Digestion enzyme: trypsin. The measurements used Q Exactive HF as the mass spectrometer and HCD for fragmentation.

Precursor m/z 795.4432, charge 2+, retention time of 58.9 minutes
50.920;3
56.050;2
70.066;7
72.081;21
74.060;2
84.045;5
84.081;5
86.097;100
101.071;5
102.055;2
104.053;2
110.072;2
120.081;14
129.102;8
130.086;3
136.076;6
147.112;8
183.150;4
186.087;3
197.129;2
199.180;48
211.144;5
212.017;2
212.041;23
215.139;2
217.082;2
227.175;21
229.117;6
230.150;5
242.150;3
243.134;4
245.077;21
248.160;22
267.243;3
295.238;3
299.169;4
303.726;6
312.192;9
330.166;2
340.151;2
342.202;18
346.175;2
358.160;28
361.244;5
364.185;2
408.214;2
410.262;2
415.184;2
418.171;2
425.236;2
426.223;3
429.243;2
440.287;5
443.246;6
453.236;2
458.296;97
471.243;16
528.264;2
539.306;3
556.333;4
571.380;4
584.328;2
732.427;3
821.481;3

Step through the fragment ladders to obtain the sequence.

In neutral form, the 2+ precursor at m/z 795.4432 has a mass of 1588.872 Da.

y series, C-terminal end first, starting from the mass of water plus a proton (19.018):
y1 147.112: +128.094 = K
y2 248.160: +101.048 = T
y3 361.244: +113.084 = L/I
y4 458.296: +97.052 = P
y5 571.380: +113.084 = L/I
y7 821.481: +250.101 = a gap that fits S + Y (order open)
Going from the last y ion to the whole peptide (MH+): 768.40 = a gap (residues unknown)

Stepping through the b ions from the N-terminus, beginning from a proton (1.007):
b2 227.175: +226.168 = a gap consistent with L/I + L/I
b3 342.202: +115.027 = D
b4 471.243: +129.041 = E
b5 584.328: +113.085 = L/I

b 584.328 plus y 821.481 differs from the neutral mass plus two protons by 185.08 = a gap that fits A + N, or G + Q (order open)

That gives (226.168 Da)DEL(185.08 Da)(250.101 Da)LPLTK; these steps do not settle the rest. L stands for leucine or isoleucine, which have the same mass.

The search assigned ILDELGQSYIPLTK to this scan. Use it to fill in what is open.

IL accounts for the 226.168 gap (calc. 226.168).
GQ accounts for the 185.08 gap (calc. 185.080).
SY accounts for the 250.101 gap (calc. 250.095).
Calculated mass 1588.871 Da; observed 1588.872 Da.

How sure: 99%
Assigned peaks: 70.066 -> imm P, 74.060 -> imm T, 84.045 -> imm E-H2O, 84.081 -> imm K-NH3, 86.097 -> imm L/I, 101.071 -> imm Q, 102.055 -> imm E, 129.102 -> y1-H2O, 130.086 -> y1-NH3, 136.076 -> imm Y, 147.112 -> y1, 183.150 -> int(IP-CO), 186.087 -> int(GQ), 197.129 -> int(LT-H2O), 199.180 -> a2, 211.144 -> int(IP), 215.139 -> int(LT), 217.082 -> int(DE-CO), 227.175 -> b2, 229.117 -> int(LD), 230.150 -> y2-H2O, 243.134 -> int(EL), 245.077 -> int(DE), 248.160 -> y2, 299.169 -> int(LGQ), 312.192 -> int(PLT), 340.151 -> int(LDE-H2O), 342.202 -> b3, 346.175 -> int(SYI-H2O), 358.160 -> int(LDE), 361.244 -> y3, 364.185 -> int(SYI), 415.184 -> int(DELG), 440.287 -> y4-H2O, 443.246 -> a4, 453.236 -> b4-H2O, 458.296 -> y4, 471.243 -> b4, 556.333 -> a5, 571.380 -> y5, 584.328 -> b5, 821.481 -> y7